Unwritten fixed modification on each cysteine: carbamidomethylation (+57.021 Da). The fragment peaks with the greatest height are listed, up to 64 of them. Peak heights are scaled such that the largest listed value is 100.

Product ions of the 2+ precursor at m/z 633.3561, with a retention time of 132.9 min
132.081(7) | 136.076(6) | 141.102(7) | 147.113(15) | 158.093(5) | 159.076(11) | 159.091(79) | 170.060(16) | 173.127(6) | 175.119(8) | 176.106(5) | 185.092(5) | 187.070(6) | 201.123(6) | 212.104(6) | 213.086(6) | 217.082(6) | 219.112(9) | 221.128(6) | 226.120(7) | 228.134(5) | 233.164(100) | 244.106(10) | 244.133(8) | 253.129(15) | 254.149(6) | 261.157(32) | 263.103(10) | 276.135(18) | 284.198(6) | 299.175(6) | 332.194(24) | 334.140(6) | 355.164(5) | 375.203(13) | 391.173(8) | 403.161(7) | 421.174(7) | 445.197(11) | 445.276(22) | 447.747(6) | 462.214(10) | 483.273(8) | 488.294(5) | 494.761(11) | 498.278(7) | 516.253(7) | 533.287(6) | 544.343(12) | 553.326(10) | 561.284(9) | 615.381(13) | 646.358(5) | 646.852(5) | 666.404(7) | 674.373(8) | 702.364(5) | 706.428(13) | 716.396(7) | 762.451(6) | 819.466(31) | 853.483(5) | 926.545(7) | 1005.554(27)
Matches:
  FIWGFAVIANK: firm, 99%
Modifications: none
Elemental formula: C64H92N14O13
Theoretical neutral mass: 1264.6968 Da
Intensity explained: 59%
Cleavages seen: 9 of 10
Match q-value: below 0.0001
Protein: Uncharacterized protein (Rmet_2240, Q1LL57)
Protein positions: 18-28
Peak labels: y1 +K (147.113), y3 +AN (332.194), y4 +I (445.276), y5 +V (544.343), y6 +A (615.381), y7 +F (762.451), y8 +G (819.466), b2 +FI (261.157), b9 (1005.554), y2-NH3 (244.133), y9-NH3++ (494.761), a2 (233.164), internal FA (219.112), internal WG (244.106), internal GFA (276.135), internal AVI (284.198), internal GFAV (375.203), internal WGF (391.173), internal WGFA (462.214), imm(W) (159.091)

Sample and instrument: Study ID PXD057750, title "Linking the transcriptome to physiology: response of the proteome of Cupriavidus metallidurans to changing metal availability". Organism: Cupriavidus metallidurans CH34. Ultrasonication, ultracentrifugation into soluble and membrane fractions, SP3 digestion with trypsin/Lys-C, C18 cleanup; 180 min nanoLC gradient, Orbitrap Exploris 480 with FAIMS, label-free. Sample details: medium: Tris-buffered mineral salt medium with sodium gluconate. Digested with trypsin. Fragmentation by HCD; spectra measured on Orbitrap Exploris 480.